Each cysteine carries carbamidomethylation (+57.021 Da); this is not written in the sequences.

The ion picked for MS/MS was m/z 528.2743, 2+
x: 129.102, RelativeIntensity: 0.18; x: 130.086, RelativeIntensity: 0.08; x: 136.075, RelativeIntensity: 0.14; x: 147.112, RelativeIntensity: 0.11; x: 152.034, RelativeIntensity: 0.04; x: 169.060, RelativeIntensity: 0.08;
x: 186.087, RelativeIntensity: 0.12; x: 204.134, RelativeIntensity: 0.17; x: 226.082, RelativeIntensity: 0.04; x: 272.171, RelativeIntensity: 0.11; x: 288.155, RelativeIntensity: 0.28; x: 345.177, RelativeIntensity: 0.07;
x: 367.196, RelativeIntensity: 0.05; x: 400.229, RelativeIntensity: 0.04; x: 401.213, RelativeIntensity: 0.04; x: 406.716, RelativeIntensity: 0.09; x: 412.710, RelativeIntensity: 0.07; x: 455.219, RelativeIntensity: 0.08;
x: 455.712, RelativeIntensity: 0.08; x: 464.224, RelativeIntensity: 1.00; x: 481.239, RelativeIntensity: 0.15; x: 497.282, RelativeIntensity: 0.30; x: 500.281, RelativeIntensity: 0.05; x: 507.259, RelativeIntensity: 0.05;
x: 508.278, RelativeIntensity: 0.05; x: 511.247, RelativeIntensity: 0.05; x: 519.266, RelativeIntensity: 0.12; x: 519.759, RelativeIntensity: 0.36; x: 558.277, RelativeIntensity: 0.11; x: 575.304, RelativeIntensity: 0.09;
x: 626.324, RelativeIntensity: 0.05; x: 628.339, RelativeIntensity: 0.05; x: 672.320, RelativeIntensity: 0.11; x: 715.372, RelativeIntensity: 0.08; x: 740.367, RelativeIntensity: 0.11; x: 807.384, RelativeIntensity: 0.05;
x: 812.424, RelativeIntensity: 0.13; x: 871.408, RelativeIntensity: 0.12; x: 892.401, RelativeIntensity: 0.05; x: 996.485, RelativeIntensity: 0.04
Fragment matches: 147.112 [y1]; 204.134 [y2]; 367.196 [y3]; 481.239 [y4]; 575.304 [b4]; 288.155 [b4++]; 345.177 [b5++]; 455.219 [b7++]; 129.102 [y1-H2O]; 130.086 [y1-NH3]; 558.277 [b4-NH3]; 672.320 [b5-NH3]; 892.401 [b7-NH3]; 519.266 [parent-H2O++]; 519.759 [parent-NH3++]; 136.075 [imm. Y]
Best match: RRFDNYGK
Estimated confidence: very high, 98%
Lower-ranked matches: n/a
Mods: none; Elemental formula: C46H70N16O13; Monoisotopic mass: 1054.5308 Da; Mass error: +3.0 ppm; Share of listed intensity explained: 43%; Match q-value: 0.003; Measured neutral mass: 1054.534 Da; Stretches of unproven order: R1-D4

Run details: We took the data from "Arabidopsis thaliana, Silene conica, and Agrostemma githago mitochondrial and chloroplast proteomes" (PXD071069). Percoll-gradient chloroplasts from rosette leaves; lysis with PreOmics iST buffer, S-trap trypsin digestion; nanoLC (EASY-nLC 1200, Aurora 25 cm C18, 160 min gradient) on Q Exactive HF, positive ESI, data-dependent top-12 MS/MS; label-free quantification. Conditions of this sample: organism: Arabidopsis thaliana; strain: Col-0; material: purified chloroplasts from rosette leaves; time: about 9 weeks after sowing; medium: potting mix, short day (10 h light); extract: PreOmics iST lysis, S-trap tryptic digest. Digestion was done with trypsin. The fragmentation method was HCD, and the measurements were made on Q Exactive HF.